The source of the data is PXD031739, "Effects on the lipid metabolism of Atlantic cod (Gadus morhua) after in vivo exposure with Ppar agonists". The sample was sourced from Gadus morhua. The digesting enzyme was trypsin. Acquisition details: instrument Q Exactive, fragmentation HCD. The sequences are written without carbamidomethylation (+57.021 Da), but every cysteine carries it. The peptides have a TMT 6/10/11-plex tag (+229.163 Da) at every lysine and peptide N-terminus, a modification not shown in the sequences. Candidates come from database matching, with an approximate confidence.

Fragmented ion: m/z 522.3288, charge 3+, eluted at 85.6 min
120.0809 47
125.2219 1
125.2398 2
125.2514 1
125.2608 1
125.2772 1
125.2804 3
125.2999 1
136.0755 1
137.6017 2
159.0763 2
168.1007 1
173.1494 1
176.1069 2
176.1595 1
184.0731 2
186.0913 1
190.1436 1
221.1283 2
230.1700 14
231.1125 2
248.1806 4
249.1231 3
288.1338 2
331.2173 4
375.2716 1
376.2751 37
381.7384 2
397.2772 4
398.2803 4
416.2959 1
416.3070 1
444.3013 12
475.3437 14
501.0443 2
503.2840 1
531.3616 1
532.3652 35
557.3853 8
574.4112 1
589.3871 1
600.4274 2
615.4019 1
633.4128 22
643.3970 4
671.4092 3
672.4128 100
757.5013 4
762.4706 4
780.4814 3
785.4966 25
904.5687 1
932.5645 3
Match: TLLDIFTGVK, probability 99%
Modified residues: only the fixed ones
Elemental formula: C68[13C]8H127N13[15N]2O19
Calculated monoisotopic mass: 1563.9642 Da
Share of listed intensity explained: 86%
Bond coverage: 9 of 9
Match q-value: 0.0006
Protein: DNA ligase (lig3, A0A8C5C0T3)
Position in protein: 934-943
Species: Gadus morhua
Observed mass: 1563.965 Da
Stretches of unproven order: none
Peak identities:
Imm-F 120.0809
internal TG 159.0763
internal FT-28 221.1283
intact tag 230.1700
internal FT-18 231.1125
internal FT 249.1231
b1 331.2173
y1 376.2751
y5-18^2+ 381.7384
a2 416.3070
b2 444.3013
y2 475.3437
y3 532.3652
b3 557.3853
y4-18 615.4019
y4 633.4128
b4 672.4128
a5 757.5013
y5-18 762.4706
y5 780.4814
b5 785.4966
a6 904.5687
b6 932.5645